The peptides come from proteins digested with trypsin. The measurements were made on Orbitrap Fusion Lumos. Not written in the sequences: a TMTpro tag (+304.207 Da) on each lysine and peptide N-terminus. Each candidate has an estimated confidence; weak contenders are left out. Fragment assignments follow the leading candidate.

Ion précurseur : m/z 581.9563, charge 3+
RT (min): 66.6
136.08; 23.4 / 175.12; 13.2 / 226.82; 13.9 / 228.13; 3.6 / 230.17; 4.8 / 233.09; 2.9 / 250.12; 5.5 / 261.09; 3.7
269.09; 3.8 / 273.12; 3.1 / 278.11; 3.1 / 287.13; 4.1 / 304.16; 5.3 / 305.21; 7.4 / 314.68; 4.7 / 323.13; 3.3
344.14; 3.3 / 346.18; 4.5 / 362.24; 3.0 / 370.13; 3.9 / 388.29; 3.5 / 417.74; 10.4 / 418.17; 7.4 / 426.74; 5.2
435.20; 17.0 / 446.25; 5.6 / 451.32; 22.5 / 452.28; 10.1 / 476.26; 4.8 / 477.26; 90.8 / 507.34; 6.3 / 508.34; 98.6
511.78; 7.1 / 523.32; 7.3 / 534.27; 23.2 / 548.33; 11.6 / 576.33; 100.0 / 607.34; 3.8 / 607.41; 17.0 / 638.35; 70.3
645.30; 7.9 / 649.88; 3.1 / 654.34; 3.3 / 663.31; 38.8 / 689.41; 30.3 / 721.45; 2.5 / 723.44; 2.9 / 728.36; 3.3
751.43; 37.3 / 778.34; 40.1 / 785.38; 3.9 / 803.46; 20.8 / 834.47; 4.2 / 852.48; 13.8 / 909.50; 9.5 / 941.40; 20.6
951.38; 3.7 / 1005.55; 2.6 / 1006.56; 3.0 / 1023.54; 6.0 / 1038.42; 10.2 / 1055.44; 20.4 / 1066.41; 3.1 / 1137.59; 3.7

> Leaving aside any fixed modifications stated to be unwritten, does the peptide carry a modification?
None.

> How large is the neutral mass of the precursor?
Using (m/z − 1.00728) × 3, the mass is 1742.847 Da.

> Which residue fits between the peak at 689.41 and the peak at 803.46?
The difference is 114.05, which corresponds to asparagine (N), residue mass 114.04.

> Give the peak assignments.
175.12  y1
304.16  y2
435.20  y3
534.27  y4
663.31  y5
778.34  y6
941.40  y7
1055.44  y8
362.24  b1
477.26  b2
576.33  b3
689.41  b4
803.46  b5
287.13  y2-NH3
418.17  y3-NH3
645.30  y5-H2O
1038.42  y8-NH3
548.33  a3
228.13  int LN
250.12  int NY-CO
261.09  int ME
278.11  int NY
344.14  int DEV
136.08  immonium Y
305.21  tag ion

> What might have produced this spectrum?
1. GDVLNYDEVMER | almost certain
Likely interfering peptide: FADLTGNNVGK (3+), giving y1 451.32, y2 508.34, b2 523.32, y3 607.41, b3 638.35, y4 721.45, b4 751.43, b5 852.48, b6 909.50, b7 1023.54, b8 1137.59